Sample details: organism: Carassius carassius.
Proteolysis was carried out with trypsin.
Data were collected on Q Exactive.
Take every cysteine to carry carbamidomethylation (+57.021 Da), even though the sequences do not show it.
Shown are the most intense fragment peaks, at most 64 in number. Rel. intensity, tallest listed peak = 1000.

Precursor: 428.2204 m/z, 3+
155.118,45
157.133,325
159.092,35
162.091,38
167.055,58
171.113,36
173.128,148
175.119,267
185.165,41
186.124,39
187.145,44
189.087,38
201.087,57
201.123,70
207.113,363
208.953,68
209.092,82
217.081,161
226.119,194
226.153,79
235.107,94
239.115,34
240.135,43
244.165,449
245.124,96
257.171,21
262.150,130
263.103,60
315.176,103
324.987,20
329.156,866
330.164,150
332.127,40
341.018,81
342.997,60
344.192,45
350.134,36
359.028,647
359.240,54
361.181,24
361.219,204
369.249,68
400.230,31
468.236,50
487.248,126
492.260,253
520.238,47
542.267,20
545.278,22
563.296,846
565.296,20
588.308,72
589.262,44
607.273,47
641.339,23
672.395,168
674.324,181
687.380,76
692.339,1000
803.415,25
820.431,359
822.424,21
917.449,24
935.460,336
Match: LSFDKEAMVSR [99%]
Calculated monoisotopic mass: 1281.6387 Da
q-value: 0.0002
Explained peaks:
- 692.34: y6
- 563.30: y5
- 207.11: int SF-CO
- 820.43: y7
- 935.46: y8
- 175.12: y1
- 492.26: y4
- 361.22: y3
- 674.32: y6-H2O
- 173.13: a2
- 262.15: y2
- 245.12: y2-NH3
- 235.11: int SF
- 201.12: b2
- 263.10: int FD
- 201.09: int EA
- 468.24: y8 2+
- 520.24: int FDKE
- 344.19: y3-NH3
- 332.13: int EAM
- 350.13: int SFD
- 803.42: y7-NH3
- 917.45: y8-H2O